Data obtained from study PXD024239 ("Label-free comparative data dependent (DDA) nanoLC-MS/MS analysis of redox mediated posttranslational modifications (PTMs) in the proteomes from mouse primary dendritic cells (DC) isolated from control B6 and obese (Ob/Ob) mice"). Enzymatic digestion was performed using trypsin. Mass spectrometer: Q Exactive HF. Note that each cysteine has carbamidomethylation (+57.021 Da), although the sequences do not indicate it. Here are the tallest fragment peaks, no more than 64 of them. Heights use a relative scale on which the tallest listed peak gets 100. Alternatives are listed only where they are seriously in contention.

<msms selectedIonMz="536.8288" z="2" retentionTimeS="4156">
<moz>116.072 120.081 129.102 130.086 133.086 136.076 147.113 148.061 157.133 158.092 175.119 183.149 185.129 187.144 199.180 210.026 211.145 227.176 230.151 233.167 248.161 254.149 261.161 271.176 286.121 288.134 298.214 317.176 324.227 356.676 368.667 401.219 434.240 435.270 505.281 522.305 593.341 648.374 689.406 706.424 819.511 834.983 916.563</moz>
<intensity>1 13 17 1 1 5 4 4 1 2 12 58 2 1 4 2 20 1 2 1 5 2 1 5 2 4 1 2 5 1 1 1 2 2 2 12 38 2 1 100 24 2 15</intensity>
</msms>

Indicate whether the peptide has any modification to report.
No modification to report.

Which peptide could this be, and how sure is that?
GVPILASFLR, confident

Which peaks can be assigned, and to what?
{"immonium F": 120.081, "a2": 129.102, "LA-CO internal": 157.133, "y1-NH3": 158.092, "y1": 175.119, "PI-CO internal": 183.149, "LA internal": 185.129, "IL-CO internal": 199.180, "PI internal": 211.145, "IL internal": 227.176, "FL-CO internal": 233.167, "b3": 254.149, "FL internal": 261.161, "y2-NH3": 271.176, "ILA internal": 298.214, "PIL internal": 324.227, "y3": 435.270, "y4-NH3": 505.281, "y4": 522.305, "y5": 593.341, "y6-NH3": 689.406, "y6": 706.424, "y7": 819.511, "y8": 916.563}

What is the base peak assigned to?
m/z 706.424: y6, the last 6 residues (LASFLR), charge 1+.

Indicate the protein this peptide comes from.
Cullin-associated NEDD8-dissociated protein 1 (Cand1, Q6ZQ38), residues 651 to 660.

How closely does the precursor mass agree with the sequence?
Calculated m/z 536.8293 implies an error of -0.9 ppm.